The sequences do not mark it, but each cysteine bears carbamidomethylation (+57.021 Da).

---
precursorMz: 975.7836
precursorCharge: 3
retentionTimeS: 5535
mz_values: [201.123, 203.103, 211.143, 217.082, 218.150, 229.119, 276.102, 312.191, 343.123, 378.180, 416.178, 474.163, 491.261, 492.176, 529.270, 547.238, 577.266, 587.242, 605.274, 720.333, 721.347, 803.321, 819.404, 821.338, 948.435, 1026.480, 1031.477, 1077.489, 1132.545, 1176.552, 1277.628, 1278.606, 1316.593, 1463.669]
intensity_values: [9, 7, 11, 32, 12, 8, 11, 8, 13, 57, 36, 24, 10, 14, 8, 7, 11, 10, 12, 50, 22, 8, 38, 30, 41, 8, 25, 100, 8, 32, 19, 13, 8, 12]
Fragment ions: 218.150 [y2]; 378.180 [y3]; 491.261 [y4]; 720.333 [y6]; 819.404 [y7]; 948.435 [y8]; 1077.489 [y9]; 1176.552 [y10]; 1463.669 [y13]; 217.082 [b2]; 492.176 [b5]; 821.338 [b8]; 1031.477 [b10]; 201.123 [y2-NH3]; 343.123 [b4-H2O]; 474.163 [b5-H2O]; 587.242 [b6-H2O]; 803.321 [b8-H2O]; 1316.593 [b13-H2O]; 203.103 [int(TT)]; 211.143 [int(PI)]; 229.119 [int(VE)]; 276.102 [int(SGM)]; 312.191 [int(PIT)]; 416.178 [int(TQDA)]
Proposed sequence: SESGMITDPITTTQDATVEEVDNLCAK (prob. 99%)
Precursor mass error: +0.8 ppm
Matched intensity: 85%
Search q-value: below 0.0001
Residues the ladder does not order: S1-E2, S3-M5, I6-D8, P9-I10, T11-Q14, D15-T17, D22-N23, A26-K27

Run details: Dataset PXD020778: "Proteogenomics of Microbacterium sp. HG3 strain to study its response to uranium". organism=Microbacterium sp. Digest: trypsin. The mass spectrometer was Q Exactive HF.